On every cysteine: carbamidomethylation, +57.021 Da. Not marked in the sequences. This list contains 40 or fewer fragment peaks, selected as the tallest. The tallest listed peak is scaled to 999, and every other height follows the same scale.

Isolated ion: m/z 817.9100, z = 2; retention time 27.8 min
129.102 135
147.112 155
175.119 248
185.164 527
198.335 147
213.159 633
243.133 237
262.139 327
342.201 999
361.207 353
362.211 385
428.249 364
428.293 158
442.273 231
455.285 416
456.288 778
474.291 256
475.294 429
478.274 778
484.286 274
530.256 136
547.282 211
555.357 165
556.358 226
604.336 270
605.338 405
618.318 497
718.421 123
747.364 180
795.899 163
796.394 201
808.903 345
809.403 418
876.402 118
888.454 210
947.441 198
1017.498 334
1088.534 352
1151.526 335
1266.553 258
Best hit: VLRDGFAEEAPSTSR
Certainty: 0.99
Competing matches: none
Chemical formula: C69H111N21O25 | Calculated monoisotopic mass: 1633.8060 Da | Bond coverage: 9 of 14 | From protein: Non-structural maintenance of chromosomes element 3 homolog (NSMCE3, Q96MG7) | Location: 38-52 | Species: Homo sapiens | Neutral mass: 1633.805 Da
Fragment annotation:
mz,ion
175.12,y1
185.16,a2
213.16,b2
456.29,a4
484.29,b4
530.26,y5-NH3
547.28,y5
618.32,y6
747.36,y7
808.90,parent-H2O 2+
809.40,parent-H2O 2+ M+1
876.40,y8
888.45,b8
947.44,y9
1017.50,b9
1088.53,b10
1151.53,y11
1266.55,y12

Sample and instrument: Biological source: Homo sapiens. Sample details: strain: HEK293; material: cells; extract: total proteome; method: SILAC labelling; fraction: 02. Digest: trypsin. Fragmented by HCD.